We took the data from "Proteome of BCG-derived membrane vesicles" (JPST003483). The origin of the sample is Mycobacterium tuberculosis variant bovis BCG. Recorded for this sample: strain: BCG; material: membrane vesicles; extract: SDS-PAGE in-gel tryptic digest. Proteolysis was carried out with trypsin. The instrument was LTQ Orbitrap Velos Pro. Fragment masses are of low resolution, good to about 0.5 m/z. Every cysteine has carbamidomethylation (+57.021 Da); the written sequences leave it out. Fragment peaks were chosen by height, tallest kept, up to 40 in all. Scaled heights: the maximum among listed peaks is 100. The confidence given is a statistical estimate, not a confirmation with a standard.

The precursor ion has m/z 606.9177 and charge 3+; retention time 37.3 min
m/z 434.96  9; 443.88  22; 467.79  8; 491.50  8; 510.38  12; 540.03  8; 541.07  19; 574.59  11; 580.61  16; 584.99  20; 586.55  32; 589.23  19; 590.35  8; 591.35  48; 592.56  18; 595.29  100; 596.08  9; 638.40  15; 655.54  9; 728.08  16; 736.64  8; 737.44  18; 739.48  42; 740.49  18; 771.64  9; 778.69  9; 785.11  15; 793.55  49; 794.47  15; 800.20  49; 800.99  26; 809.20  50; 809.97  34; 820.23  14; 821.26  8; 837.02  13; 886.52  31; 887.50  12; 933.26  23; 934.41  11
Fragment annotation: 510.38 = y(4) | 638.40 = y(5) | 739.48 = y(6) | 886.52 = y(7) | 443.88 = y(7)²⁺ | 809.20 = y(14)²⁺ | 820.23 = b(8) | 933.26 = b(9) | 541.07 = b(10)²⁺ | 591.35 = b(11)²⁺ | 655.54 = b(12)²⁺ | 793.55 = b(14)²⁺ | 837.02 = b(15)²⁺ | 740.49 = y(6) iso1 | 821.26 = b(8) iso1 | 887.50 = y(7) iso1 | 934.41 = b(9) iso1
Possible identities:
1. SDGSGDTFLFTQYLSK, carrying an iron(III) ion in place of three protons (+52.911 Da) at an undetermined site 0.40
Observed mass: 1817.731 Da